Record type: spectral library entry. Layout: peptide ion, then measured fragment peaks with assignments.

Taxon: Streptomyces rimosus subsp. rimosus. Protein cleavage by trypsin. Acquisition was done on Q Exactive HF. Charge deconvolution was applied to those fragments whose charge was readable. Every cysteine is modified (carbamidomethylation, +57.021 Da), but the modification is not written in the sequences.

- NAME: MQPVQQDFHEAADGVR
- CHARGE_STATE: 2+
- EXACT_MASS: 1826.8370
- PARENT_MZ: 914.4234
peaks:
149.075 / 11, 169.134 / 9 = PV-CO internal, 175.119 / 10 = y(1), 191.094 / 4
197.130 / 5 = PV internal, 243.079 / 5 = b(2)-NH3, 253.094 / 3, 260.107 / 18 = b(2)
272.174 / 5, 325.187 / 10 = QPV internal, 331.210 / 27 = y(3), 357.160 / 3 = b(3)
435.236 / 14, 482.204 / 5, 484.279 / 3, 503.322 / 3
517.276 / 3 = y(5), 568.276 / 4 = PVQQD internal, 588.313 / 8 = y(6), 642.363 / 3
677.811 / 5 = y(12)-H2O++, 717.360 / 7 = y(7), 839.903 / 4 = y(15)-H2O++, 840.394 / 6 = y(15)-NH3++
852.406 / 3, 854.416 / 11 = y(8), 888.412 / 3, 892.399 / 3
1001.484 / 18 = y(9), 1116.506 / 10 = y(10), 1221.533 / 4, 1226.551 / 3 = y(11)-H2O
1238.550 / 5, 1244.571 / 16 = y(11), 1355.603 / 24 = y(12)-NH3, 1372.630 / 25 = y(12)
1471.698 / 3 = y(13), 1551.720 / 9 = y(14)-NH3, 1568.749 / 100 = y(14), 1580.725 / 10
$$$$
Probability: 99%

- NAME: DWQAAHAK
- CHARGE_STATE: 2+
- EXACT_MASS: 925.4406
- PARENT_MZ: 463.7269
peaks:
70.066 / 38, 72.082 / 17, 74.061 / 6, 84.045 / 6 = imm. Q-NH3
84.082 / 100 = imm. K-NH3, 86.097 / 49, 101.072 / 13 = imm. Q, 101.108 / 9 = imm. K
110.072 / 41 = imm. H, 112.088 / 8, 129.103 / 44 = y(1)-H2O, 130.066 / 6
130.087 / 9 = y(1)-NH3, 132.082 / 7, 143.046 / 12, 147.113 / 16 = y(1)
159.077 / 5, 169.134 / 11, 175.120 / 31, 187.087 / 6
191.084 / 7, 209.105 / 6, 218.151 / 5 = y(2), 223.157 / 5
251.151 / 6, 274.120 / 30 = a(2), 302.115 / 7 = b(2), 315.168 / 8
355.210 / 9 = y(3), 360.028 / 10, 384.188 / 6, 401.216 / 10
445.226 / 6, 497.285 / 14 = y(5), 544.286 / 20, 608.319 / 12 = y(6)-NH3
611.353 / 49, 625.346 / 10 = y(6), 740.403 / 13, 797.418 / 31
$$$$
Probability: 99%

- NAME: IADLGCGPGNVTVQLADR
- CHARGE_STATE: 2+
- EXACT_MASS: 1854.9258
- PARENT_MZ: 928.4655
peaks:
129.103 / 13, 159.091 / 17, 175.120 / 61 = y(1), 185.129 / 10 = b(2)
201.124 / 14 = VT internal, 275.175 / 30, 300.156 / 47 = b(3), 303.170 / 21
357.178 / 10 = ADLG internal, 361.184 / 20 = y(3), 432.216 / 10, 438.274 / 9
456.284 / 10, 458.310 / 70, 474.267 / 15 = y(4), 558.259 / 18
573.376 / 14, 584.306 / 10, 602.329 / 19 = y(5), 701.400 / 11 = y(6)
802.446 / 38 = y(7), 901.514 / 17 = y(8), 910.515 / 16, 911.497 / 100
919.495 / 12, 961.517 / 20, 1015.573 / 10, 1126.616 / 15
1153.558 / 10, 1169.630 / 70 = y(11), 1180.521 / 12, 1226.651 / 68 = y(12)
1259.615 / 14, 1296.726 / 12, 1301.687 / 73, 1352.724 / 13
1372.718 / 11, 1386.679 / 15 = y(13), 1443.705 / 58 = y(14), 1838.954 / 10
$$$$
Probability: 90%

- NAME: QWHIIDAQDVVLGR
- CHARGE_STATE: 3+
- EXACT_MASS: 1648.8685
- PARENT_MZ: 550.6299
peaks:
120.081 / 60, 129.103 / 22, 136.076 / 61, 143.118 / 16
147.113 / 13, 158.093 / 17 = y(1)-NH3, 169.098 / 16, 175.120 / 74 = y(1)
185.165 / 16, 187.072 / 17 = DA internal, 187.108 / 17, 201.124 / 13 = ID-CO internal
229.119 / 26 = ID internal, 232.141 / 21 = y(2), 328.197 / 14 = y(3)-NH3, 345.226 / 63 = y(3)
397.208 / 18 = b(6)++, 434.194 / 13 = b(3)-H2O, 435.194 / 35, 444.294 / 100 = y(4)
452.204 / 39 = b(3), 523.268 / 16, 525.310 / 16, 532.278 / 18
543.364 / 44 = y(5), 547.279 / 14 = b(4)-H2O, 548.267 / 30 = b(4)-NH3, 565.292 / 16 = b(4)
658.391 / 70 = y(6), 661.349 / 14 = b(5)-NH3, 688.368 / 17, 757.389 / 41
769.425 / 14 = y(7)-NH3, 775.391 / 26 = b(6)-H2O, 775.400 / 61, 776.376 / 29 = b(6)-NH3
793.398 / 14 = b(6), 856.459 / 14, 864.440 / 15 = b(7), 874.469 / 58
$$$$
Probability: 99%